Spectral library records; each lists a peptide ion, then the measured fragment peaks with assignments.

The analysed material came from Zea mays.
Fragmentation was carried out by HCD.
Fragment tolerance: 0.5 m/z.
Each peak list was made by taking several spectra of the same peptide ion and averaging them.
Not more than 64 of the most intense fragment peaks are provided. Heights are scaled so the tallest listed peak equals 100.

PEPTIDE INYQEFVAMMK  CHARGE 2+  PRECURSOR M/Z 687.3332
```text
[129.3, 36]
[130.2, 22]
[136.0, 88] = immonium Y
[141.3, 12]
[143.1, 15]
[147.1, 34] = y1
[159.1, 15]
[171.1, 12]
[175.2, 21]
[181.2, 18]
[183.1, 38]
[185.2, 16]
[186.2, 15]
[187.2, 25]
[199.2, 23]
[200.2, 32] = a2
[201.2, 17]
[211.1, 34] = b2-NH3
[213.2, 12]
[215.2, 18]
[227.2, 20]
[228.2, 100] = b2
[229.2, 18]
[233.2, 14]
[249.1, 11]
[250.1, 28]
[258.2, 15]
[260.1, 11] = y2-H2O
[277.1, 12]
[278.2, 41] = y2
[292.2, 22]
[318.3, 12]
[346.2, 15]
[357.2, 12]
[389.2, 11]
[391.2, 26] = b3
[405.3, 13]
[409.2, 33] = y3
[421.3, 15]
[447.4, 14]
[480.3, 55] = y4
[481.3, 14] = y4 isotope
[483.5, 12]
[558.4, 21]
[578.5, 14]
[579.4, 29] = y5
[678.7, 11]
[689.5, 12]
[726.5, 42] = y6
[727.5, 15] = y6 isotope
[738.5, 12]
[762.5, 11]
[837.5, 11]
[855.5, 71] = y7
[856.6, 29] = y7 isotope
[882.7, 13]
[965.6, 13]
[966.5, 31] = y8-NH3
[983.5, 41] = y8
[984.5, 14] = y8 isotope
[1047.7, 15]
[1146.7, 62] = y9
[1147.6, 31] = y9 isotope
[1260.7, 21] = y10
```
Est. probability: 99%

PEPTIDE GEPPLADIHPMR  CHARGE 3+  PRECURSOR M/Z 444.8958
```text
[129.3, 6]
[141.2, 20]
[142.2, 5]
[158.2, 5] = y1-NH3
[159.1, 18] = a2
[166.1, 5]
[167.1, 5]
[173.2, 7]
[175.2, 21] = y1
[183.2, 22]
[185.1, 8]
[187.1, 8] = b2
[195.1, 12]
[199.2, 4]
[211.2, 11]
[212.2, 9]
[231.2, 6]
[234.2, 5]
[237.2, 7]
[241.1, 4]
[251.2, 8]
[254.2, 19]
[259.1, 5]
[269.2, 5]
[270.8, 7] = y4 2+
[282.2, 5]
[298.9, 5]
[327.3, 8] = y5 2+
[338.3, 4]
[350.7, 7]
[367.3, 32]
[376.8, 4]
[383.0, 8] = y10 3+
[386.2, 6] = y3-NH3
[397.3, 15] = b8 2+
[403.3, 53] = y3
[404.3, 8] = y3 isotope
[409.3, 90]
[416.7, 6]
[420.4, 9] = y7 2+
[425.3, 67]
[426.0, 6]
[427.4, 100]
[476.7, 8]
[482.0, 22]
[494.3, 20] = b5
[499.5, 6]
[525.5, 19] = y9 2+
[538.4, 22]
[540.4, 15] = y4
[574.0, 12] = y10 2+
[579.4, 9]
[596.4, 41]
[607.5, 6]
[647.4, 10]
[653.5, 21] = y5
[654.5, 5] = y5 isotope
[768.5, 11] = y6
[832.6, 6]
[839.5, 30] = y7
[840.5, 8] = y7 isotope
[952.6, 14] = y8
[953.6, 5] = y8 isotope
[1049.6, 9] = y9
```
Est. probability: 99%

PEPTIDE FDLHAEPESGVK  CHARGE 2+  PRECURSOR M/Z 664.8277
```text
[129.5, 24]
[130.2, 15] = y1-NH3
[147.1, 43] = y1
[209.2, 11]
[223.2, 10]
[227.2, 6]
[233.2, 16]
[234.2, 7]
[235.2, 7] = a2
[246.3, 6] = y2
[251.2, 22]
[258.2, 8]
[260.3, 9]
[261.2, 14]
[263.2, 17] = b2
[303.3, 9] = y3
[317.3, 19]
[320.2, 8]
[322.3, 7]
[329.3, 10]
[338.1, 6]
[355.3, 5]
[366.2, 6]
[371.2, 5]
[387.3, 11]
[390.3, 25] = y4
[404.3, 45]
[405.3, 30]
[467.4, 6]
[468.4, 9] = y9-H2O 2+
[470.3, 7] = b8 2+
[473.4, 5]
[477.4, 88] = y9 2+
[485.3, 25] = a4
[490.4, 22]
[491.4, 6]
[513.3, 21] = b4
[516.4, 6]
[517.4, 7]
[518.3, 12]
[519.4, 5]
[534.0, 44] = y10 2+
[556.4, 6] = a5
[584.4, 20] = b5
[591.5, 12] = y11 2+
[616.4, 64] = y6
[617.4, 12] = y6 isotope
[646.5, 9]
[656.1, 10] = parent-H2O 2+
[670.5, 5]
[713.4, 33] = b6
[714.5, 7] = b6 isotope
[727.4, 14] = y7-H2O
[745.5, 30] = y7
[746.4, 8] = y7 isotope
[807.5, 6]
[816.6, 100] = y8
[817.5, 24] = y8 isotope
[953.5, 23] = y9
[954.5, 8] = y9 isotope
[1066.6, 5] = y10
[1083.5, 13] = b10
[1084.5, 5] = b10 isotope
[1182.6, 7] = b11
```
Est. probability: 99%